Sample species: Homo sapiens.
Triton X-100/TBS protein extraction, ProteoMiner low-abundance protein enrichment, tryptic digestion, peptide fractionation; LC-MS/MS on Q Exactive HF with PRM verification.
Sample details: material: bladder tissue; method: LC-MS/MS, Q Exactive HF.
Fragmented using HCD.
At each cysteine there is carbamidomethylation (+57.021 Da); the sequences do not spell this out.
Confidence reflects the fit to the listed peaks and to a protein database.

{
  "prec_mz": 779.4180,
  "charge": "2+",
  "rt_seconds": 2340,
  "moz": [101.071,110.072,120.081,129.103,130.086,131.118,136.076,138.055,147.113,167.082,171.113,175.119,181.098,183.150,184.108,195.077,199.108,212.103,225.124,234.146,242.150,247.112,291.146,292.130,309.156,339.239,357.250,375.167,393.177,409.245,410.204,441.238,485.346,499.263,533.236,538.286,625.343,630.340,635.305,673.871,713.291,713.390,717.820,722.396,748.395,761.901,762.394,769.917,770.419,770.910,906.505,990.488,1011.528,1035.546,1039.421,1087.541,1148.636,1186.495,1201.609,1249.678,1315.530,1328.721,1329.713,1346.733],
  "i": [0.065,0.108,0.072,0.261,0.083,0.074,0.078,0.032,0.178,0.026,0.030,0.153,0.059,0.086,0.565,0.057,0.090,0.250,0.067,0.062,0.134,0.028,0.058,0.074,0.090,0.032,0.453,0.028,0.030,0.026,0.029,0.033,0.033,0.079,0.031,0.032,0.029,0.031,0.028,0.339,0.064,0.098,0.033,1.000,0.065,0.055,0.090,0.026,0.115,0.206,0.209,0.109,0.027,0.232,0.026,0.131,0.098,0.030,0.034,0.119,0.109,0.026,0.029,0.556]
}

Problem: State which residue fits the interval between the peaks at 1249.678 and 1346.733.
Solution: The distance between the peaks is 97.055, which fits the residue mass of proline (P), 97.053.

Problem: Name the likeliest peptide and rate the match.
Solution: {"NPPTLEGNYSKPLK": 0.99}

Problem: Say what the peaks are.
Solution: 147.113 = y1; 357.250 = y3; 485.346 = y4; 906.505 = y8; 1035.546 = y9; 1148.636 = y10; 1249.678 = y11; 625.343 = y11(2+); 1346.733 = y12; 673.871 = y12(2+); 722.396 = y13(2+); 212.103 = b2; 309.156 = b3; 410.204 = b4; 129.103 = y1-H2O; 130.086 = y1-NH3; 339.239 = y3-H2O; 1328.721 = y12-H2O; 1329.713 = y12-NH3; 713.390 = y13-H2O(2+); 195.077 = b2-NH3; 291.146 = b3-H2O; 292.130 = b3-NH3; 393.177 = b4-NH3; 635.305 = b6-NH3; 184.108 = a2; 770.419 = precursor-H2O(2+); 770.910 = precursor-NH3(2+); 171.113 = internal-PT-CO; 181.098 = internal-PT-H2O; 199.108 = internal-PT; 409.245 = internal-PPTL; 441.238 = internal-PTLE; 538.286 = internal-PPTLE; 136.076 = immonium Y